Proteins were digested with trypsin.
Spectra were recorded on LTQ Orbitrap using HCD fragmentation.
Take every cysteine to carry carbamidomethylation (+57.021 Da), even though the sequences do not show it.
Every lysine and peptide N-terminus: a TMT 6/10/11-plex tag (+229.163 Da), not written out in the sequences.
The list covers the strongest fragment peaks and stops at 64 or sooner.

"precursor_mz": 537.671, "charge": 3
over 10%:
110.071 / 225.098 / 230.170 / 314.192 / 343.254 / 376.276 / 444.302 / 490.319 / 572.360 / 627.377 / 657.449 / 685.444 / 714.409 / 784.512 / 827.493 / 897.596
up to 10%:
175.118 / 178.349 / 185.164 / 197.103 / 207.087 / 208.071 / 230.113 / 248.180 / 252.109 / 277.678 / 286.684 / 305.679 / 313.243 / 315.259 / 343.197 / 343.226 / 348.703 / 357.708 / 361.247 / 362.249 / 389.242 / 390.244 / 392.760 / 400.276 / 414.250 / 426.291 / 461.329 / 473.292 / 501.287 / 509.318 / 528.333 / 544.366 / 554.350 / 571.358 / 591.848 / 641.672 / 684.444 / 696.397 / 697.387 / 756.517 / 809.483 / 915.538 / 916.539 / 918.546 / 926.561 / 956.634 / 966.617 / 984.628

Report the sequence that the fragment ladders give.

The precursor at m/z 537.671, charge 3+, has a neutral mass of 1609.991 Da.

y series, read from the C-terminus, beginning at water plus a proton (19.018):
y1 376.276: +357.258 = K(+229.16)
y2 490.319: +114.043 = N
y3 627.377: +137.058 = H
y4 714.409: +87.032 = S
y5 827.493: +113.084 = L/I
y6 926.561: +99.068 = V
Interval from the last y ion to the full peptide (MH+): 684.44 = a gap, left open

Here is the b series, read from the N-terminus and starting from a proton (1.007):
b1 343.254: +342.247 = L/I with the terminal +229.16
b2 444.302: +101.048 = T
b3 572.360: +128.058 = Q
b4 685.444: +113.084 = L/I
b5 784.512: +99.068 = V
b6 897.596: +113.084 = L/I
b7 984.628: +87.032 = S
Step from the last b ion to MH+ less water: 608.36 = a gap, left open

Answer: the peptide is ITQLVLSHNK, with calculated mass 1609.992 Da. Note that the steps do not separate L from I.

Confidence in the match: firm, 99%
Ion assignments: y1 = 376.276, y2 = 490.319, y3 = 627.377, y3²⁺ = 314.192, y4 = 714.409, y4²⁺ = 357.708, y5 = 827.493, y5²⁺ = 414.250, y6 = 926.561, b1 = 343.254, b2 = 444.302, b3 = 572.360, b4 = 685.444, b5 = 784.512, b6 = 897.596, b7 = 984.628, y2-NH3 = 473.292, y3-NH3²⁺ = 305.679, y4-H2O = 696.397, y4-NH3 = 697.387, y4-H2O²⁺ = 348.703, y5-H2O = 809.483, b2-H2O = 426.291, b3-H2O = 554.350, b7-H2O = 966.617, a1 = 315.259, a3 = 544.366, a4 = 657.449, a5 = 756.517, a7 = 956.634, internal SH-CO = 197.103, internal SH-H2O = 207.087, internal SH = 225.098, internal TQ = 230.113, internal HN = 252.109, internal TQL = 343.197, immonium H = 110.071, whole tag = 230.170